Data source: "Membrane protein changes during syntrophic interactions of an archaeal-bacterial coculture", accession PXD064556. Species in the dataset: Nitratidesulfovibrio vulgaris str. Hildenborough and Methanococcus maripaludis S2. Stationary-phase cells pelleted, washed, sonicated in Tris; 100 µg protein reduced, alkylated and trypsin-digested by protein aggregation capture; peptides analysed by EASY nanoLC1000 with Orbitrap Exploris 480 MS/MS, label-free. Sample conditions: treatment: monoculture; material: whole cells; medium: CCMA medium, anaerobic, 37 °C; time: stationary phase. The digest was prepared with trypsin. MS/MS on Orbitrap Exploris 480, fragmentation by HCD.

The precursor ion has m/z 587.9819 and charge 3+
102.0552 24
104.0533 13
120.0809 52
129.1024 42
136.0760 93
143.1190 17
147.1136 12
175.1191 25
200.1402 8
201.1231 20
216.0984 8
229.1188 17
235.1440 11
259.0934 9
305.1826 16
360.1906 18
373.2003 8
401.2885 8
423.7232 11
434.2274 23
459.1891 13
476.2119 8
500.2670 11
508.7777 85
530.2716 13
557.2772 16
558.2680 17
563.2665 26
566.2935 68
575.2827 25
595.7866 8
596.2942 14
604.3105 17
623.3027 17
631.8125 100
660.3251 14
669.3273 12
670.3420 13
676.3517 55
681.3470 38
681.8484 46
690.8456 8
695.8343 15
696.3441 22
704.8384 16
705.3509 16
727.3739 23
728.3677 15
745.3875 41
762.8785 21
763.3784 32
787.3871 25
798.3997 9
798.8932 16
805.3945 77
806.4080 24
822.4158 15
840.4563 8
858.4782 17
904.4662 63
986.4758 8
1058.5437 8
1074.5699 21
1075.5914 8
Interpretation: QSPYVIGIVELEEGTK
Assignment confidence: 99%
Mods: none | Elemental formula: C79H128N18O27 | Theoretical neutral mass: 1760.9196 Da | Error: +2.4 ppm | Share of listed intensity explained: 44% | Cleavages seen: 12 of 15 | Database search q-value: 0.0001 | Source protein: Transcriptional regulator (MMP1213, Q6LXY1) | Location: 70-85 | Organism: Methanococcus maripaludis | Precursor neutral mass: 1760.924 Da
Marked peaks: 102.0552 [immonium E], 129.1024 [y1-H2O], 136.0760 [immonium Y], 147.1136 [y1], 216.0984 [b2], 305.1826 [y3], 360.1906 [internal PYV], 434.2274 [y4], 459.1891 [b4-NH3], 476.2119 [b4], 500.2670 [y9-H2O^2], 557.2772 [b5-H2O], 563.2665 [y5], 575.2827 [b5], 676.3517 [y6], 727.3739 [b7-H2O], 728.3677 [b7-NH3], 745.3875 [b7], 787.3871 [y7-H2O], 805.3945 [y7], 840.4563 [b8-H2O], 858.4782 [b8], 904.4662 [y8], 1074.5699 [y10]